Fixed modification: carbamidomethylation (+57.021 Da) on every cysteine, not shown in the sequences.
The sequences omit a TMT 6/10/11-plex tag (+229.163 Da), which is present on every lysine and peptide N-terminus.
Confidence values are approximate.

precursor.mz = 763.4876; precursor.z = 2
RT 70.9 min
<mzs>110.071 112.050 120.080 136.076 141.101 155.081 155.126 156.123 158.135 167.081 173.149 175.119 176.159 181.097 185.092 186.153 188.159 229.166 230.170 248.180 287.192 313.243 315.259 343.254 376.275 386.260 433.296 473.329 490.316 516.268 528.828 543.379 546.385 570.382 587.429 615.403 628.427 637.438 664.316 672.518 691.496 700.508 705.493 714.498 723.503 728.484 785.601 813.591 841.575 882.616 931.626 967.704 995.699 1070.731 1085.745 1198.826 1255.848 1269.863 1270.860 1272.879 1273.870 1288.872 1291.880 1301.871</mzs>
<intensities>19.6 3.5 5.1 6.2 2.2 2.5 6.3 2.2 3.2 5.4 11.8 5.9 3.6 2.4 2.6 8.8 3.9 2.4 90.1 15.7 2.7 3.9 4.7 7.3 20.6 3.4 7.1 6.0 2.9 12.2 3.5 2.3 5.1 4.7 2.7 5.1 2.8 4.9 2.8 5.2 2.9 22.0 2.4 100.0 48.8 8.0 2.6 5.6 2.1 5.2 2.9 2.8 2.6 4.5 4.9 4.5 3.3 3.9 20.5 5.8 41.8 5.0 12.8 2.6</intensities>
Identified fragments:
* 230.170 = whole tag
* 315.259 = a1
* 343.254 = b1
* 376.275 = y1
* 433.296 = y2
* 543.379 = y6-H3PO4^2+
* 546.385 = y3
* 615.403 = y4-H3PO4
* 672.518 = a2
* 700.508 = b2
* 714.498 = precursor-H3PO4^2+
* 728.484 = y5-H3PO4
* 785.601 = a3
* 813.591 = b3
* 882.616 = b4-H3PO4
* 995.699 = b5-H3PO4
* 1085.745 = y6-H3PO4
Hits:
- LKIS[Phospho]LGK | high, 95%
Modified residues: phosphorylation on S4 | Molecular formula: C59[13C]12H128N12[15N]3O18P | Monoisotopic mass: 1524.9613 Da | Share of listed intensity explained: 47% | Bond coverage: 6 of 6 | Measured neutral mass: 1524.961 Da | Residues whose order the peaks leave open: none

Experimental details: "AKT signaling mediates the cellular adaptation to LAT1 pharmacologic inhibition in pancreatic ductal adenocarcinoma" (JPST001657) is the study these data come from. The sample was sourced from Homo sapiens. Digestion protease: trypsin. The peptides were measured on Q Exactive.